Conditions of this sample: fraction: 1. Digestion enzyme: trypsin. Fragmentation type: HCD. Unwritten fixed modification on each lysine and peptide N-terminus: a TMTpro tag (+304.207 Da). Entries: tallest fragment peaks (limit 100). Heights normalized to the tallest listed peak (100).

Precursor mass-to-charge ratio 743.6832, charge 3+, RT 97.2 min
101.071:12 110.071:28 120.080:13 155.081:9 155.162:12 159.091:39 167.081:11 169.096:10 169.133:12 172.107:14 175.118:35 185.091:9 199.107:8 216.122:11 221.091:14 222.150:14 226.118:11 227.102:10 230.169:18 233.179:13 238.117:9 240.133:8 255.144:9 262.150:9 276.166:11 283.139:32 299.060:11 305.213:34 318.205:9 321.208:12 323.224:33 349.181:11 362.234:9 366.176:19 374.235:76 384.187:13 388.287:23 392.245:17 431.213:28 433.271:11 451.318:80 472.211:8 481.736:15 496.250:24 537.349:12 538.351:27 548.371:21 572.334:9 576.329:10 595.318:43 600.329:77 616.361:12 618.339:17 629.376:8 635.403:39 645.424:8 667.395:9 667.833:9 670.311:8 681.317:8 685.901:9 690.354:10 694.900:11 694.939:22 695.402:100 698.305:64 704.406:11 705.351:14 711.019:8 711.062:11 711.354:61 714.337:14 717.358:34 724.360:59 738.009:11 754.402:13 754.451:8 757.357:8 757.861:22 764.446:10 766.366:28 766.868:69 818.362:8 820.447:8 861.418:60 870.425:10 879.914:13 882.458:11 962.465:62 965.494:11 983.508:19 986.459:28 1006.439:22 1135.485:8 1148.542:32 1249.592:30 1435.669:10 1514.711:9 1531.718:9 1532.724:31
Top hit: S[+79.9663]PEPGQTWTHEVFSSR
P(correct): 0.98
Lower-ranked matches: none
Modified residues: phosphorylation on S1 | Theoretical neutral mass: 2228.0224 Da | Mass error: +2.4 ppm | Order not shown by the fragments: P2-E3, P4-Q6
Marked peaks: 101.071 [Imm-Q] | 110.071 [Imm-H] | 120.080 [Imm-F] | 159.091 [Imm-W] | 175.118 [y1+] | 262.150 [y2+] | 283.139 [int(PGQ)] | 305.213 [intact tag] | 349.181 [y3+] | 366.176 [int(HEV)] | 384.187 [int(PGQT)] | 431.213 [y7++] | 472.211 [b1+] | 481.736 [y8++] | 496.250 [y4+] | 595.318 [y5+] | 600.329 [b3-H3PO4+] | 670.311 [a3+] | 698.305 [b3+] | 711.019 [prec-H3PO4+++] | 724.360 [y6+] | 738.009 [prec-NH3+++] | 754.402 [b5-H3PO4+] | 757.357 [y13-H2O++] | 766.366 [y13++] | 861.418 [y7+] | 882.458 [b6-H3PO4+] | 962.465 [y8+] | 983.508 [b7-H3PO4+] | 1148.542 [y9+] | 1249.592 [y10+] | 1531.718 [y13+]